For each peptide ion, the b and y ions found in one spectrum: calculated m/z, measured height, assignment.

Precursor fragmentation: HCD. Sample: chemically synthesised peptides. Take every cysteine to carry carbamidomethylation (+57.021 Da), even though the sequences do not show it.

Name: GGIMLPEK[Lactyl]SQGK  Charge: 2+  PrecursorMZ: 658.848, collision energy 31
115.050	6	b2
147.113	15	y1
204.134	2	y2
228.134	55	b3
332.193	8	y3
359.175	26	b4
419.225	14	y4
423.222	25	y7 2+
472.259	8	b5
479.764	2	y8 2+
569.312	2	b6
585.795	2	b11 2+
619.341	7	y5
748.384	4	y6
845.436	100	y7
958.520	20	y8
985.502	1	b9
1170.582	3	b11

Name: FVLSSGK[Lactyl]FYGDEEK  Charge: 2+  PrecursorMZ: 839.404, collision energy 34
147.113	32	y1
247.144	100	b2
276.155	13	y2
360.228	6	b3
447.260	5	b4
520.225	12	y4
544.251	4	y8 2+
577.246	58	y5
716.336	5	y12 2+
740.310	54	y6
887.378	57	y7
1087.494	16	y8
1144.516	36	y9
1231.548	49	y10
1318.580	57	y11
1431.664	36	y12

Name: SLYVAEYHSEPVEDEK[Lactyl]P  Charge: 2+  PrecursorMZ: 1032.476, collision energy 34
116.071	66	y1
201.123	59	b2
316.187	100	y2
364.187	93	b3
463.255	30	b4
663.335	30	b6
826.398	18	b7
963.457	38	b8
1050.489	35	b9
1179.532	54	b10
1748.765	26	b15

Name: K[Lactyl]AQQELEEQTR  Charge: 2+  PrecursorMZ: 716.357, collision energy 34
175.119	21	y1
272.160	65	b2
276.167	16	y2
388.201	1	y6 2+
400.219	60	b3
404.225	31	y3
528.278	10	b4
533.268	53	y4
580.781	1	y9 2+
657.320	9	b5
662.310	72	y5
770.404	2	b6
775.394	84	y6
899.447	2	b7
904.437	94	y7
1032.496	100	y8
1160.554	99	y9
1231.591	72	y10

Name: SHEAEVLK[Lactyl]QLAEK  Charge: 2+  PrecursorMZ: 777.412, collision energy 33
147.113	10	y1
225.098	100	b2
276.155	8	y2
347.193	16	y3
354.141	49	b3
425.178	14	b4
460.277	12	y4
483.748	5	b8 2+
547.777	3	b9 2+
554.221	20	b5
588.335	12	y5
604.320	2	b10 2+
639.838	1	b11 2+
653.289	18	b6
733.896	8	y12 2+
766.373	15	b7
788.451	17	y6
901.535	19	y7
966.489	13	b8
1000.604	15	y8
1094.548	10	b9
1129.646	16	y9
1200.683	33	y10
1207.632	5	b10
1278.669	3	b11
1329.726	37	y11
1407.711	1	b12

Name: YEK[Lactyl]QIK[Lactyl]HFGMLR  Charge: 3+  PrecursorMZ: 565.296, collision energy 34
175.119	33	y1
288.203	8	y2
293.113	19	b2
312.170	2	y5 2+
380.700	30	y6 2+
419.243	7	y3
476.265	67	y4
480.758	22	y7 2+
493.229	19	b3
536.277	3	b7 2+
537.300	14	y8 2+
601.329	9	y9 2+
621.288	12	b4
623.333	85	y5
701.387	55	y10 2+
734.372	4	b5
760.384	100	b11 2+
760.392	100	y6
765.909	17	y11 2+
934.488	1	b6
960.508	60	y7
1073.592	46	y8
1201.651	18	y9

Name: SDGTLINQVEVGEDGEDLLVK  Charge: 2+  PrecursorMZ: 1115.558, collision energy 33
147.113	16	y1
203.066	21	b2
246.181	28	y2
260.088	15	b3
359.265	27	y3
361.135	35	b4
472.349	39	y4
474.219	58	b5
587.304	17	b6
587.376	22	y5
701.346	12	b7
773.440	64	y7
888.467	30	y8
1017.510	13	y9
1074.531	100	y10
1173.600	65	y11
1302.642	58	y12
1401.711	52	y13
1643.812	48	y15
1756.896	15	y16

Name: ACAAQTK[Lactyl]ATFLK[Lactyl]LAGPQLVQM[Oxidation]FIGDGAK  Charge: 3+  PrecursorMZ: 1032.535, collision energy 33
147.113	69	y1
275.171	52	y3
447.220	100	y5
560.304	18	y6
707.372	49	y7
710.369	28	y13 2+
854.408	17	y8
982.466	60	y9
1081.535	64	y10
1194.619	36	y11
1419.730	42	y13
1476.752	52	y14
1547.789	29	y15